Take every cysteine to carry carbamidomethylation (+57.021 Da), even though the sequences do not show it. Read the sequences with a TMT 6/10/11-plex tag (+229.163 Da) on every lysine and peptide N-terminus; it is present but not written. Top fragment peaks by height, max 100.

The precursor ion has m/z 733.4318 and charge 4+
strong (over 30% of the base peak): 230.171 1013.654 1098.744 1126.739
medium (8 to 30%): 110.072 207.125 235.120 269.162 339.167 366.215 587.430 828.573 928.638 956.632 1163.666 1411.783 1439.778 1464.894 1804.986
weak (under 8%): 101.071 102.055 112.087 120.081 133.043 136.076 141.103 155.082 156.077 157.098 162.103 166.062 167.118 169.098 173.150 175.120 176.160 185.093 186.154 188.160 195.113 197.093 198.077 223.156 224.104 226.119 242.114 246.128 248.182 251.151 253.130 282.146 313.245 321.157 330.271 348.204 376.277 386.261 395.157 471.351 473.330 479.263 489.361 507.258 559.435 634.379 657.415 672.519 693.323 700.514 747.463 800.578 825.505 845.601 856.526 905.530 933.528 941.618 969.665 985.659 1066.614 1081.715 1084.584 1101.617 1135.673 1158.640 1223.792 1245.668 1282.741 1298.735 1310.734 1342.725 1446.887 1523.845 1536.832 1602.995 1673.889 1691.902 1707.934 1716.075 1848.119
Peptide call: KLQQGIPPSGPAGELKFEPHI [0.99]
Modified residues: only the fixed ones | Elemental formula: C127[13C]12H223N30[15N]3O35 | Share of listed intensity explained: 75% | Bond coverage: 12 of 20 | Source protein: Nucleobindin-2 (NUCB2, P80303) | Protein's organism: Homo sapiens
Peaks accounted for: 269.162 y2, 366.215 y3, 1298.735 y9, 1523.845 y12, 1707.934 y14, 1804.986 y15, 587.430 b1, 700.514 b2, 828.573 b3, 956.632 b4, 1013.654 b5, 1126.739 b6, 1223.792 b7, 1464.894 b10, 251.151 y2-18, 348.204 y3-18, 1446.887 b10-18, 559.435 a1, 672.519 a2, 800.578 a3, 928.638 a4, 985.659 a5, 1098.744 a6, 141.103 int. PA-28, 155.082 int. GP, 157.098 int. PS-28, 167.118 int. PP-28, 169.098 int. PA, 185.093 int. PS, 195.113 int. PP, 207.125 int. PH-28, 224.104 int. PSG-18, 226.119 int. GPA, 235.120 int. PH, 242.114 int. PSG, 282.146 int. PPS, 339.167 int. PPSG, 471.351 int. LK, 507.258 int. PPSGPA, 634.379 int. KFE, 657.415 int. GELK, 747.463 int. ELKF, 825.505 int. PAGELK, 101.071 imm Q, 102.055 imm E, 110.072 imm H, 120.081 imm F, 230.171 intact tag

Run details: Material from Homo sapiens was analysed. Conditions of this sample: strain: iPSC line with NKX2-1 GFP and SFTPC tdTomato reporters; material: iPSC-derived alveolar epithelial type 2 cells; genotype: doxycycline-inducible KRAS G12D in AAVS1; extract: whole proteome; tmt mix: doxycycline vs vehicle. The proteins were cleaved with trypsin. Instrument used: Q Exactive HF-X. Peaks come from MaxQuant's processed lists, in which most multiply charged fragments are given as 1+.